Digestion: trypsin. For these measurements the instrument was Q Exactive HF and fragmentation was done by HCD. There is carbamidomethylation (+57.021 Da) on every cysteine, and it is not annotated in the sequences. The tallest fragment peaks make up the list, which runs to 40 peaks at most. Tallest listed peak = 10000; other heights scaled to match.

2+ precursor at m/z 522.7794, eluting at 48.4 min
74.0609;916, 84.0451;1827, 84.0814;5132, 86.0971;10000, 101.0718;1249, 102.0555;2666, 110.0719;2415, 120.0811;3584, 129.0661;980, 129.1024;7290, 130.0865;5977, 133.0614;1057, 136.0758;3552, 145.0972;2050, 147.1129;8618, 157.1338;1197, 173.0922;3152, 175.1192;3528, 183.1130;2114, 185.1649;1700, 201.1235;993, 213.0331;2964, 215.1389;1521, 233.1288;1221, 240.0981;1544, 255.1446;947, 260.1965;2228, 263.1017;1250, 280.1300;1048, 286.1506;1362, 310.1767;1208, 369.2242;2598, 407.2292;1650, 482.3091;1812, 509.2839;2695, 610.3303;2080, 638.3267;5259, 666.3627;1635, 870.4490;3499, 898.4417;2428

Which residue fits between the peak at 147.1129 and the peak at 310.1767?
The match is tyrosine (Y): gap 163.0638, residue mass 163.0633.

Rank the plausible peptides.
[Gln->pyro-Glu]-QQLREPYK
Posterior probability: 99%
Runners-up: n/a

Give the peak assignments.
a1 84.0451 | immonium K-NH3 84.0814 | immonium L/I 86.0971 | immonium Q 101.0718 | immonium E 102.0555 | y1-H2O 129.1024 | y1-NH3 130.0865 | immonium Y 136.0758 | y1 147.1129 | b2 240.0981 | b4(2+) 255.1446 | int(RE) 286.1506 | y2 310.1767 | y3 407.2292 | b4 509.2839 | a5 610.3303 | b5 638.3267 | a7 870.4490 | b7 898.4417

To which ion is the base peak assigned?
m/z 86.0971 is due to immonium L/I, that is, the immonium ion of leucine or isoleucine.

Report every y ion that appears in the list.
y1, y2 and y3.